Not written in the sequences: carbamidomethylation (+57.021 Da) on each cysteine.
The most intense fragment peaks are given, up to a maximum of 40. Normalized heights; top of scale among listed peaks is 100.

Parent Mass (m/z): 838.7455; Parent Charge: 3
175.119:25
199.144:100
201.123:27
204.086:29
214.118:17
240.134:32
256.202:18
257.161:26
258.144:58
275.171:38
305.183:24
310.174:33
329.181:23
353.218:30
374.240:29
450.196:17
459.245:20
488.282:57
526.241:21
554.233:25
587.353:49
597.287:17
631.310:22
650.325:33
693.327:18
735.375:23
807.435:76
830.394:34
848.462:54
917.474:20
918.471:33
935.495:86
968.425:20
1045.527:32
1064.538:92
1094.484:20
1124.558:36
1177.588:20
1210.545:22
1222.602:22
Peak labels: nothing assigned
Ranking: unidentified
Neutral mass: 2513.215 Da

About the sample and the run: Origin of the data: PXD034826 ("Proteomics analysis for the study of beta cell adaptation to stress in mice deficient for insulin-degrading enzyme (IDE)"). The sample was taken from Mus musculus. Conditions of this sample: strain: NOD; material: pancreatic islets. Proteolysis was carried out with trypsin. Mass spectrometer used: timsTOF. Fragments with a clear isotope pattern were recalculated as singly charged ions.